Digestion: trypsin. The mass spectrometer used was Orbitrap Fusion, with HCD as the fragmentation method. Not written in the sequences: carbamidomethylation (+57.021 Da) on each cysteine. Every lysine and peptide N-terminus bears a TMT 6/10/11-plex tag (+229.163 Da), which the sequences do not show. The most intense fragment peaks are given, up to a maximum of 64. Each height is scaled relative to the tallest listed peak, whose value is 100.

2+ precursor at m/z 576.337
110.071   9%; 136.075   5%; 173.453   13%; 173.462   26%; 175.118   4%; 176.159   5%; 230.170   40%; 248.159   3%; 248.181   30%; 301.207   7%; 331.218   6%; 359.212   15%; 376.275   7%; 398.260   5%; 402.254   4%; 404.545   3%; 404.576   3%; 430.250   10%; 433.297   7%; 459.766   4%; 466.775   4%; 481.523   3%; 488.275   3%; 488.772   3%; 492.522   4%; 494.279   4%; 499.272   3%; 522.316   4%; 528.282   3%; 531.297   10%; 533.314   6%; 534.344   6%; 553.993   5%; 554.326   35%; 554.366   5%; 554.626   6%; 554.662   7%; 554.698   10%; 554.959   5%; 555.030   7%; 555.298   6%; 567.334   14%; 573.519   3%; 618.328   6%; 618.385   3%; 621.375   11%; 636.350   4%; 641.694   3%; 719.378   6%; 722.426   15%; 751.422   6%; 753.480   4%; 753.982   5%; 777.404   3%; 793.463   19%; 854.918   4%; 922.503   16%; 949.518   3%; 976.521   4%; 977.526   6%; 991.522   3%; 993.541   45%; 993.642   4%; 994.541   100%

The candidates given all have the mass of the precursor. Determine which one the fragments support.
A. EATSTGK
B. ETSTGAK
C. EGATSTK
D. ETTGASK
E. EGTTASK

The answer is A.

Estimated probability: 99%
Fragment assignments: whole tag (230.170) | a(1) (331.218) | b(1) (359.212) | y(1) (376.275) | a(2) (402.254) | b(2) (430.250) | y(2) (433.297) | b(3) (531.297) | y(3) (534.344) | p-H2O^2 (567.334) | b(4) (618.328) | y(4) (621.375) | b(5) (719.378) | y(5) (722.426) | y(6) (793.463)